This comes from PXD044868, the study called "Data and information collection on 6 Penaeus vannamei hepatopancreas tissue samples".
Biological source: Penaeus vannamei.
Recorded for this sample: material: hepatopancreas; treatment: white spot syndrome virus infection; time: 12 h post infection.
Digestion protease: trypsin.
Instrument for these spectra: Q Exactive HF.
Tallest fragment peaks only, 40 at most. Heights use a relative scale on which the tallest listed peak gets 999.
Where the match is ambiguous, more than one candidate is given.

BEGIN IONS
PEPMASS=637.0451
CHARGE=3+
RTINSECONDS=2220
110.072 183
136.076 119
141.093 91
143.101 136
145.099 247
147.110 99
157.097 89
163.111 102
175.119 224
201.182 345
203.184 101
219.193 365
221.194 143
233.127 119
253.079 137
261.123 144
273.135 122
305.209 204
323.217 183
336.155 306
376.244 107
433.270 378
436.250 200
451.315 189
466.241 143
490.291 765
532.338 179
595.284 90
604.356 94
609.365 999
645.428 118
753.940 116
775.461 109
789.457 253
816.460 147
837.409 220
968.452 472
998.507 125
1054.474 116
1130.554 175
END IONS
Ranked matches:
1. [+304.2054]-GAVIADK[+304.2054]GEGAVLT [75%]
Explained peaks: b2 at 433.270, b3 at 532.338, b4 at 645.428, b10++ at 753.940, b11++ at 789.457